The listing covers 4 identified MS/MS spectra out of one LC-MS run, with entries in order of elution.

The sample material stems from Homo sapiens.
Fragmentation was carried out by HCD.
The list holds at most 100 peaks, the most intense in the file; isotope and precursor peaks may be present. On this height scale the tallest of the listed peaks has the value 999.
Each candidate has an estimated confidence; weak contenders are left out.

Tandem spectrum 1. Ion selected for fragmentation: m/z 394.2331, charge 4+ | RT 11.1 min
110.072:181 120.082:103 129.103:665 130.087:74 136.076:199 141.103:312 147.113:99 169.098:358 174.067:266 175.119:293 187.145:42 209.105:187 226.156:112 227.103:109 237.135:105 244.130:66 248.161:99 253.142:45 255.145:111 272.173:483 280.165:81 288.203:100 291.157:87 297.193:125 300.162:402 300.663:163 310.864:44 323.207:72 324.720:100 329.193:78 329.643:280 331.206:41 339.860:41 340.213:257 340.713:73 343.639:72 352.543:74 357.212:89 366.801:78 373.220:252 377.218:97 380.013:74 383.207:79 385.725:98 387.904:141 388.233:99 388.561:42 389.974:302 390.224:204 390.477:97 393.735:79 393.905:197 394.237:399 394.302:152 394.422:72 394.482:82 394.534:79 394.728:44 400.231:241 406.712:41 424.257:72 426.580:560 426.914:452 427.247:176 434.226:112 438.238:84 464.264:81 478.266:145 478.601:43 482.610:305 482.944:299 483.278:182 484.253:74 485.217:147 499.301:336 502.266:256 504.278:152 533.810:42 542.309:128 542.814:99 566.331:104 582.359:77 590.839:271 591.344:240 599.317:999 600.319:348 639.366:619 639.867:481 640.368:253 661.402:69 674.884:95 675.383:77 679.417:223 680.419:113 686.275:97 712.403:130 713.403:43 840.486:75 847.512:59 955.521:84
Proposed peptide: KPAPPKDKLPETPR (prob. 0.99)
Marked peaks: y1 (175.119), y2 (272.173), y3 (373.220), y4 (502.266), y5 (599.317), y5 2+ (300.162), y6 (712.403), y8 (955.521), y8 2+ (478.266), y9 2+ (542.309), y10 2+ (590.839), y11 2+ (639.366), y11 3+ (426.580), y12 2+ (674.884), y13 3+ (482.610), b2 (226.156), b3 (297.193), y2-NH3 (255.145), y4-H2O (484.253), y5-H2O 2+ (291.157), b3-NH3 (280.165), b4-NH3 (377.218), precursor-NH3 4+ (389.974), int. PA-CO (141.103), int. PA (169.098), int. PE (227.103), int. KD (244.130), int. PPK (323.207), int. DKL (357.212), int. PPKD (438.238), int. PPKDK (566.331), int. PKDKL (582.359), int. PPKDKL (679.417), y5 2+ M+1 (300.663), precursor-NH3 4+ M+1 (390.224), precursor-NH3 4+ M+2 (390.477), y11 3+ M+1 (426.914), y11 3+ M+2 (427.247), y13 3+ M+1 (482.944), y13 3+ M+2 (483.278), y9 2+ M+1 (542.814), y10 2+ M+1 (591.344), y5 M+1 (600.319), y11 2+ M+1 (639.867), y11 2+ M+2 (640.368), y12 2+ M+1 (675.383), int. PPKDKL M+1 (680.419), y6 M+1 (713.403)

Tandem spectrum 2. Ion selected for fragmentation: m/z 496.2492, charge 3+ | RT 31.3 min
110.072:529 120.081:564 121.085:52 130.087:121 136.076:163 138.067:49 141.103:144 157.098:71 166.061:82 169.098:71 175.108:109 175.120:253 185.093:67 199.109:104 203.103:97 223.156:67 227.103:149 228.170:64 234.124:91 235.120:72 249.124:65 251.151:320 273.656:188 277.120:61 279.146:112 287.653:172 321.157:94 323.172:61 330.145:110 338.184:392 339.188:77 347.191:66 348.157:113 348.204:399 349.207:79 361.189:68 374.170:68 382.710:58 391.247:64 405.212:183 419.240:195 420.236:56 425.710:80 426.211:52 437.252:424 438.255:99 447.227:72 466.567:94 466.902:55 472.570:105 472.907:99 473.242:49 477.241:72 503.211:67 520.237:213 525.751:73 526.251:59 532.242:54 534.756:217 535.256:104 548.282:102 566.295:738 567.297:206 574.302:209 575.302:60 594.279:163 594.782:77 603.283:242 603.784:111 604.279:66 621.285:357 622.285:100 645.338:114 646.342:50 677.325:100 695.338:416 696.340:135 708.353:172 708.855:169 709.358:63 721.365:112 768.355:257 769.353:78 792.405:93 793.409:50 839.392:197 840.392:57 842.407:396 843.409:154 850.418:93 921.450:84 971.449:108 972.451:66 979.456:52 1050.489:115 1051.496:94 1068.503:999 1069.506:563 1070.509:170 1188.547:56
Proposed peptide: APLHPEFEEVYR (prob. 0.99)
Marked peaks: y1 (175.120), y2 (338.184), y3 (437.252), y4 (566.295), y5 (695.338), y6 (842.407), y7 (971.449), y8 (1068.503), y8 2+ (534.756), y9 2+ (603.283), y11 2+ (708.353), y11 3+ (472.570), b2 (169.098), b4 (419.240), b6 (645.338), b6 2+ (323.172), b7 (792.405), b8 (921.450), b9 (1050.489), b9 2+ (525.751), y2-NH3 (321.157), y4-H2O (548.282), y5-H2O (677.325), y9-NH3 (1188.547), y9-H2O 2+ (594.279), a2 (141.103), a4 (391.247), int. PE-CO (199.109), int. LH-CO (223.156), int. PE (227.103), int. HP (235.120), int. EF-CO (249.124), int. LH (251.151), int. EF (277.120), int. PLH (348.204), int. PEF (374.170), int. PLHPE (574.302), int. PLHPEF (721.365), imm(H) (110.072), imm(F) (120.081), imm(Y) (136.076), imm(F) M+1 (121.085), y2 M+1 (339.188), int. PLH M+1 (349.207), y3 M+1 (438.255), y11 3+ M+1 (472.907), y11 3+ M+2 (473.242), b9 2+ M+1 (526.251), y8 2+ M+1 (535.256), y4 M+1 (567.297), int. PLHPE M+1 (575.302), y9-H2O 2+ M+1 (594.782), y9 2+ M+1 (603.784), b6 M+1 (646.342), y5 M+1 (696.340), y11 2+ M+1 (708.855), y11 2+ M+2 (709.358), b7 M+1 (793.409), y6 M+1 (843.409), y7 M+1 (972.451), b9 M+1 (1051.496), y8 M+1 (1069.506), y8 M+2 (1070.509)

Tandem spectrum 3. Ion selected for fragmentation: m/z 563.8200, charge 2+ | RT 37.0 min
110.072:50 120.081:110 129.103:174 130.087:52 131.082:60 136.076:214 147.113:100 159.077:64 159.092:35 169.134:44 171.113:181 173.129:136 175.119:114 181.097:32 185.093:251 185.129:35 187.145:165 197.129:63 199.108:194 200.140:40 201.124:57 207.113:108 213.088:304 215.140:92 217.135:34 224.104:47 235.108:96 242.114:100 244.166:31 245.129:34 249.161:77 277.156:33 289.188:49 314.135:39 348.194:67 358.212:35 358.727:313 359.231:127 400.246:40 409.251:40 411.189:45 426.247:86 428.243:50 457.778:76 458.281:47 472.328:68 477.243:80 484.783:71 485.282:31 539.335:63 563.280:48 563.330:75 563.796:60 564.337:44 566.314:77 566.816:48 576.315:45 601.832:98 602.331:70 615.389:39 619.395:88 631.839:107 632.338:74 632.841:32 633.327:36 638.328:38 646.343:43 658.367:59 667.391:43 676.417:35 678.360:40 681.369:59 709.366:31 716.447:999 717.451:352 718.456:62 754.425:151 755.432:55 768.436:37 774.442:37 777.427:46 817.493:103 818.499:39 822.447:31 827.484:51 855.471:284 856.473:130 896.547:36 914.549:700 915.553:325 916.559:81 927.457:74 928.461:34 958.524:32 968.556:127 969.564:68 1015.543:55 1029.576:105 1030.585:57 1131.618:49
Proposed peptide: PDPTPFLLAR (prob. 0.99)
Marked peaks: y1 (175.119), y4 (472.328), y5 (619.395), y6 (716.447), y6 2+ (358.727), y7 (817.493), y7 2+ (409.251), y8 (914.549), y8 2+ (457.778), y9 (1029.576), b2 (213.088), b4 (411.189), y7-H2O 2+ (400.246), a2 (185.093), int. PT-CO (171.113), int. PT-H2O (181.097), int. LA (185.129), int. PT (199.108), int. PF-CO (217.135), int. PF (245.129), int. DPT (314.135), int. PFL (358.212), imm(F) (120.081), y6 2+ M+1 (359.231), y8 2+ M+1 (458.281), y6 M+1 (717.451), y6 M+2 (718.456), y7 M+1 (818.499), y8 M+1 (915.553), y8 M+2 (916.559), y9 M+1 (1030.585)

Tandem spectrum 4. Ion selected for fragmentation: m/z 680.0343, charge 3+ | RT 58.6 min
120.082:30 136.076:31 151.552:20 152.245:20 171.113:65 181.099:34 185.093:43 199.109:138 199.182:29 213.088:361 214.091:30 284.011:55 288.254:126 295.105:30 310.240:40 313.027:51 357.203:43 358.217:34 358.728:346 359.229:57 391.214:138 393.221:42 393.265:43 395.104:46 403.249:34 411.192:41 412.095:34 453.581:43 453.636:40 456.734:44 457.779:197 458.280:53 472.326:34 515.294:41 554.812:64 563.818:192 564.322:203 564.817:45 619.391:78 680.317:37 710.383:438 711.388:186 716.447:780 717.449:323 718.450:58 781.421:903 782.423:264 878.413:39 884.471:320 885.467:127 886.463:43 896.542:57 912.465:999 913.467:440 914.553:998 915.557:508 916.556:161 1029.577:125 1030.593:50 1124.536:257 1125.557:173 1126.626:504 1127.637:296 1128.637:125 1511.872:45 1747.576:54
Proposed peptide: LREPVDAMPDPTPFLLAR (prob. 0.90)
Marked peaks: y4 (472.326), y5 (619.391), y6 (716.447), y6 2+ (358.728), y8 (914.553), y8 2+ (457.779), y9 (1029.577), y9 2+ (515.294), y10 (1126.626), y10 2+ (563.818), b6 (710.383), b7 (781.421), b7 2+ (391.214), b8 (912.465), b8 2+ (456.734), b10 (1124.536), y8-H2O (896.542), y10-H2O 2+ (554.812), a8 (884.471), int. PT-CO (171.113), int. PT-H2O (181.099), int. PD-CO (185.093), int. PT (199.109), int. PD (213.088), int. PDPT (411.192), imm(F) (120.082), int. PD M+1 (214.091), y6 2+ M+1 (359.229), y8 2+ M+1 (458.280), y10 2+ M+1 (564.322), b6 M+1 (711.388), y6 M+1 (717.449), y6 M+2 (718.450), b7 M+1 (782.423), a8 M+1 (885.467), a8 M+2 (886.463), b8 M+1 (913.467), y8 M+1 (915.557), y8 M+2 (916.556), y10 M+1 (1127.637), y10 M+2 (1128.637)